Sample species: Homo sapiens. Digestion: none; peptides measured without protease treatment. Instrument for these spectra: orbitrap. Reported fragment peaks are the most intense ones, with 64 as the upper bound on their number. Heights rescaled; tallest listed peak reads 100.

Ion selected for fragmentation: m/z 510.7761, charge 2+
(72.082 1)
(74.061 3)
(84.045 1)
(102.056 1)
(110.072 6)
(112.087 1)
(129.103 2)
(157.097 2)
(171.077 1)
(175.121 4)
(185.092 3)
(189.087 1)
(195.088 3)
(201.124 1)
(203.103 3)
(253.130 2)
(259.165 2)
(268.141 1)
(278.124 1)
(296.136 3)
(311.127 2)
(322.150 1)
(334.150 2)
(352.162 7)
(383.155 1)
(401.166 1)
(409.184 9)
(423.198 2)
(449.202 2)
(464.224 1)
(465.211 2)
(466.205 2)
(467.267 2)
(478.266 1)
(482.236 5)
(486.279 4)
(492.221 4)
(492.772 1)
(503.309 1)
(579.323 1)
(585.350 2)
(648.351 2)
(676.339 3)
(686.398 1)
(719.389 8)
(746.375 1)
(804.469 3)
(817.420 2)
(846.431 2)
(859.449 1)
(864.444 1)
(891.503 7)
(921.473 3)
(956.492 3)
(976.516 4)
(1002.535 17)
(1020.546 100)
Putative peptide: ESTTVATRR [probable]
Modifications: none | Molecular formula: C40H73N15O16 | Calculated monoisotopic mass: 1019.5360 Da | Precursor mass error: +1.6 ppm | Explained intensity: 53% | Cleavages seen: 4 of 8 | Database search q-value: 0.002 | Protein match: Ribosomal oxygenase 2 (RIOX2, Q8IUF8) | Residues: 299-307 | Organism: Homo sapiens | Measured neutral mass: 1019.538 Da
Marked peaks: 72.082 [immonium V]; 74.061 [immonium T]; 84.045 [immonium E-H2O]; 102.056 [a1]; 112.087 [immonium R-NH3]; 175.121 [y1]; 189.087 [a2]; 401.166 [b4-H2O]; 486.279 [y4-NH3]; 503.309 [y4]; 585.350 [y5-NH3]; 686.398 [y6-NH3]; 804.469 [y7]; 846.431 [b8]; 891.503 [y8]; 1020.546 [precursor]